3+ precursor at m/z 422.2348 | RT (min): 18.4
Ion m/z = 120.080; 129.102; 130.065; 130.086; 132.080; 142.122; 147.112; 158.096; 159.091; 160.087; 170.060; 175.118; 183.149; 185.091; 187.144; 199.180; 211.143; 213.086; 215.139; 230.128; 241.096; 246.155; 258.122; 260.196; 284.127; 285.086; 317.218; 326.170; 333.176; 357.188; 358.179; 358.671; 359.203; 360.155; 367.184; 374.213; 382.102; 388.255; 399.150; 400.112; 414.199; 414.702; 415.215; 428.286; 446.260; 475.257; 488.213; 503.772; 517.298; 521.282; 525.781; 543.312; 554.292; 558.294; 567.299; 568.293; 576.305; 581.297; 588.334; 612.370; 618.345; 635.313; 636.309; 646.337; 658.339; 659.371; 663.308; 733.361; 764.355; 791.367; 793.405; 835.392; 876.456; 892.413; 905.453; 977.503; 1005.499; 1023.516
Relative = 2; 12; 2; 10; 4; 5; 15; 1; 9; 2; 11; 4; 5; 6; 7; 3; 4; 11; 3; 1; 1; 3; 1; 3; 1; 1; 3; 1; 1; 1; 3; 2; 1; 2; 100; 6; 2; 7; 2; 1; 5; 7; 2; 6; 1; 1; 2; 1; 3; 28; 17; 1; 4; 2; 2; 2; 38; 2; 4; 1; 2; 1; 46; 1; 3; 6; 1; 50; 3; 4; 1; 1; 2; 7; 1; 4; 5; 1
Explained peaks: {"120.080": "imm. F", "129.102": "y1-H2O", "130.086": "y1-NH3", "147.112": "y1", "187.144": "a2", "215.139": "b2", "260.196": "y2", "317.218": "y3", "359.203": "internal TTR", "388.255": "y4", "475.257": "y8(2+)", "517.298": "y5", "525.781": "y9(2+)", "567.299": "y10-H2O(2+)", "576.305": "y10(2+)", "646.337": "y6", "793.405": "y7", "977.503": "a9", "1005.499": "b9"}
Best candidate: ITTRFEEAGLK (prob. 99%)
Modifications: none | Error: +0.2 ppm | Matched intensity: 26% | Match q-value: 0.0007 | Neutral mass: 1263.683 Da

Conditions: Recorded for this sample: material: biological traces on historical clothing; extract: SDS-PAGE single band, trypsin digest. Enzyme used for proteolysis: trypsin. The instrument used was Orbitrap Astral.